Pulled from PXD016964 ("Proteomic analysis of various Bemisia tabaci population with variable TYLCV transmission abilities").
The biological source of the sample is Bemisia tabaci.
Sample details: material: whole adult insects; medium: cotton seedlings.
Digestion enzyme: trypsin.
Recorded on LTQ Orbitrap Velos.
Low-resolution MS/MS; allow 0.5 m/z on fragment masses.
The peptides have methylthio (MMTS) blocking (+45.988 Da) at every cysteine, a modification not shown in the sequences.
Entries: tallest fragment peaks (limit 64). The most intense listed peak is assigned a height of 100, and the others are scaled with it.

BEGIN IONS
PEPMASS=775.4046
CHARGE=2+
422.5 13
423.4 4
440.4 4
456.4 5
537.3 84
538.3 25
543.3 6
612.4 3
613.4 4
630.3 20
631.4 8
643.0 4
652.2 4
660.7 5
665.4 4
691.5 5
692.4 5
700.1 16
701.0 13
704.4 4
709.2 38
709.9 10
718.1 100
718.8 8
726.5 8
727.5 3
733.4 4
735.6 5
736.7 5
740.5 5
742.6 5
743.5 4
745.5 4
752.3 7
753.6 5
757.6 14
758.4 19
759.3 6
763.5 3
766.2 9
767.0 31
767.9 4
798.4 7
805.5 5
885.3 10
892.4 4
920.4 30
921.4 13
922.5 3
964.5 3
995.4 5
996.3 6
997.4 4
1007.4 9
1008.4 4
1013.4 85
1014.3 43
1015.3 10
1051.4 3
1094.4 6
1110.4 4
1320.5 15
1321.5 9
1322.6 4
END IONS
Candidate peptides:
- NKNVSSPASQPPINP | 99%
Modified residues: none
Chemical formula: C66H108N20O23
Mass error: +3.2 ppm
Matched intensity: 63%
Backbone bonds with an ion: 8 of 14
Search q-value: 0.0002
Stretches of unproven order: N1-V4, P7-A8, P12-I13, N14-P15
Annotation:
ion	m/z
y5	537.3
y6	665.4
y7	752.3
y9	920.4
y10	1007.4
y11	1094.4
b5	543.3
b6	630.3
b8	798.4
b9	885.3
b10	1013.4
b11	1110.4
b13	1320.5
b10-H2O	995.4
b10-NH3	996.3
b14++ or y14++	718.1
prec-H2O++	766.2
y5 M+1	538.3
b6 M+1	631.4
y9 M+1	921.4
b10-NH3 M+1	997.4
y10 M+1	1008.4
b10 M+1	1014.3
b13 M+1	1321.5